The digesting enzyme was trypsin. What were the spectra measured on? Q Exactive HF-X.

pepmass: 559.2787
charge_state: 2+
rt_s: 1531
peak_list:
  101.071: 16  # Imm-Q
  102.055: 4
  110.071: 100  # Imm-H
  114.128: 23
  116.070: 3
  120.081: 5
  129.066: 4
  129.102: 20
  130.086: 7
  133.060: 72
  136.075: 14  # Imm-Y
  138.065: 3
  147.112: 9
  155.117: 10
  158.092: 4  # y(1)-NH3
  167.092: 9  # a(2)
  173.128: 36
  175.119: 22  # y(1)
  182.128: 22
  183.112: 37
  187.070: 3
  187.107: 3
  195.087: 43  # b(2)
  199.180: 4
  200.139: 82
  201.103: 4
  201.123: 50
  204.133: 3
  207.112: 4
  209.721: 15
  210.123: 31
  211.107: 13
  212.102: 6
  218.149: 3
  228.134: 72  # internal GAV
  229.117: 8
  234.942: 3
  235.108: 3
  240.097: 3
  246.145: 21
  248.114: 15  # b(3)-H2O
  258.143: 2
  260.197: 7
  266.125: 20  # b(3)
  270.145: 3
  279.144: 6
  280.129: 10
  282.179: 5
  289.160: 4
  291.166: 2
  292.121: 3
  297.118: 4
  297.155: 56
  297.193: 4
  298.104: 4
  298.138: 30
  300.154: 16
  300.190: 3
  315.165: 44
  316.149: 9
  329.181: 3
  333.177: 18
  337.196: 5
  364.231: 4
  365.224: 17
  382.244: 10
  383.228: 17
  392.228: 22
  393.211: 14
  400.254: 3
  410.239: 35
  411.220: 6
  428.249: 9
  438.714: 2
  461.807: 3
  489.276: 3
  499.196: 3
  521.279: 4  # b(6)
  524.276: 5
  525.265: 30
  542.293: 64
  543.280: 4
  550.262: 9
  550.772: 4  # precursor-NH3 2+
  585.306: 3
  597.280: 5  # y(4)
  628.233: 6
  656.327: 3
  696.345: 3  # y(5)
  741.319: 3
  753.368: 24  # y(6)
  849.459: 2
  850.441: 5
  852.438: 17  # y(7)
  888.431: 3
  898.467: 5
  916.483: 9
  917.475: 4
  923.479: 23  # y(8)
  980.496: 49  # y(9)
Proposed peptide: HGAVGVMQYR
P(correct): 90%
Close rivals: nothing close
Intensity explained: 30%
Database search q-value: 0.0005
Observed mass: 1116.543 Da